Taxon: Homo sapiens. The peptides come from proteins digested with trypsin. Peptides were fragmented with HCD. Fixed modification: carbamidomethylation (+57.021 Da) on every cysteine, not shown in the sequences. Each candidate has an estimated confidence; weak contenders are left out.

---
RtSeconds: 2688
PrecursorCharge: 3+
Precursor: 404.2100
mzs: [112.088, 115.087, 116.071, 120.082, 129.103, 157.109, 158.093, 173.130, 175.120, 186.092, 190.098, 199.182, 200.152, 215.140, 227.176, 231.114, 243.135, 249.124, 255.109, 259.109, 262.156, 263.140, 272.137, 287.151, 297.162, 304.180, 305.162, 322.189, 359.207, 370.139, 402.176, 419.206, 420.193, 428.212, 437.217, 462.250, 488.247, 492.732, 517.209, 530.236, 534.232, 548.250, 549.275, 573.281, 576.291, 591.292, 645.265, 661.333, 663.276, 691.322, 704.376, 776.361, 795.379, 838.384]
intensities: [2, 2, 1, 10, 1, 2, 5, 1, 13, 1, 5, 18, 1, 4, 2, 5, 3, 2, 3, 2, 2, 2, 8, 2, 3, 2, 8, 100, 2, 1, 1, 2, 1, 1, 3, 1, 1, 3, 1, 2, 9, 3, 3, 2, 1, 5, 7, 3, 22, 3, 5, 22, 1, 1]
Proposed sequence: ILEFDRDFR (strong)
Mods: none
Calculated monoisotopic mass: 1209.6142 Da
Error: -5.0 ppm
Backbone bonds with an ion: 7 of 8
Neutral mass: 1209.608 Da
Order taken from the database: F4-D5
Annotation:
ion	m/z
y1	175.12
y2	322.19
y3	437.22
y4^2	297.16
y6^2	428.21
y7^2	492.73
y8^2	549.28
b2	227.18
y1-H2O	157.11
y1-NH3	158.09
y2-H2O	304.18
y2-NH3	305.16
y3-H2O	419.21
y3-NH3	420.19
y4-NH3	576.29
y5-NH3	691.32
y6-NH3	838.38
a2	199.18
internal LE-CO	215.14
internal LE	243.14
internal DR	272.14
internal FDRD	534.23
internal EFDR	548.25
imm R-NH3	112.09
imm F	120.08